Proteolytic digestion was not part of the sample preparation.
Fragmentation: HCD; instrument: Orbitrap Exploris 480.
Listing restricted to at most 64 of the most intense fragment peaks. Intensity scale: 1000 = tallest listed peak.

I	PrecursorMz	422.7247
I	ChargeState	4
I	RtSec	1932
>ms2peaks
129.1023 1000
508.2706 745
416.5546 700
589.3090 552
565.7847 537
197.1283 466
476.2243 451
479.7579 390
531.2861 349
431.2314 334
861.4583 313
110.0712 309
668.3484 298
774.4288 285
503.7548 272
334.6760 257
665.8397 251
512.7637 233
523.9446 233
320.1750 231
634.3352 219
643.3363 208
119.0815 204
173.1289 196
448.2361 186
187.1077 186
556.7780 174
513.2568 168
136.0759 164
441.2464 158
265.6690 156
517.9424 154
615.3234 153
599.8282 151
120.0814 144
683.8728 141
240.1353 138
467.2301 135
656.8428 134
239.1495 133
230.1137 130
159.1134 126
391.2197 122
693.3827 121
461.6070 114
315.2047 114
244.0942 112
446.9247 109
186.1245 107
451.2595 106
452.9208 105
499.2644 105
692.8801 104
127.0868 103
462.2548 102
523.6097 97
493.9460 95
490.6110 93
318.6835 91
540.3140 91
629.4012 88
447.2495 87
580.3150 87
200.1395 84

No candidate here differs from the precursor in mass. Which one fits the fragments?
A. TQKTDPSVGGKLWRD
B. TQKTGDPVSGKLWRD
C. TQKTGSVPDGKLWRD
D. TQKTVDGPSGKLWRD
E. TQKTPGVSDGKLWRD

Answer: D (TQKTVDGPSGKLWRD). b and y ions that find a matching peak: 6 for A, 8 for B, 6 for C, 12 for D and 6 for E.

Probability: 99%
Identified fragments:
m/z 476.22: y(3)+
m/z 589.31: y(4)+
m/z 774.43: y(6)+
m/z 861.46: y(7)+
m/z 431.23: y(7)++
m/z 479.76: y(8)++
m/z 320.18: y(8)+++
m/z 508.27: y(9)++
m/z 565.78: y(10)++
m/z 615.32: y(11)++
m/z 665.84: y(12)++
m/z 230.11: b(2)+
m/z 499.26: y(9)-H2O++
m/z 556.78: y(10)-H2O++
m/z 656.84: y(12)-H2O++
m/z 441.25: b(4)-H2O+
m/z 540.31: b(5)-H2O+